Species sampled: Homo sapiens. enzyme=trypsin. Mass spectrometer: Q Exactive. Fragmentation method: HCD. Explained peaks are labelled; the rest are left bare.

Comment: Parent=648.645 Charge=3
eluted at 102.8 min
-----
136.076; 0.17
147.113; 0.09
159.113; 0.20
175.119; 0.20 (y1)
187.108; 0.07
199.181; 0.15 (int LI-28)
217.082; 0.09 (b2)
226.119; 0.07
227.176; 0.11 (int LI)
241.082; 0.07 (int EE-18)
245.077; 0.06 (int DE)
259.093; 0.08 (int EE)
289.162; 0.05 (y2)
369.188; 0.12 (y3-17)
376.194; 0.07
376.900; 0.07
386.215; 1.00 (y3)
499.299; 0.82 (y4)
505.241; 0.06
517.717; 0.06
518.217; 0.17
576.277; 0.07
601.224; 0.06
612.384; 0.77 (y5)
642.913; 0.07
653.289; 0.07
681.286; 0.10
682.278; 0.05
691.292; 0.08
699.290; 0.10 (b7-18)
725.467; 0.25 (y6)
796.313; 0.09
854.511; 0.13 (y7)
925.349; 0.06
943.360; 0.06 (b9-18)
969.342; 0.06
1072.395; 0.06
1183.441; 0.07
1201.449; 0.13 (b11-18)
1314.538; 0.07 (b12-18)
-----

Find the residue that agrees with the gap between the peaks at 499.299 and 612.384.
The gap is 113.085, which matches leucine or isoleucine (L/I), residue mass 113.084.

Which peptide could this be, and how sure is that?
1. ESGNDTIDEEELILPNR (near certain, 99%)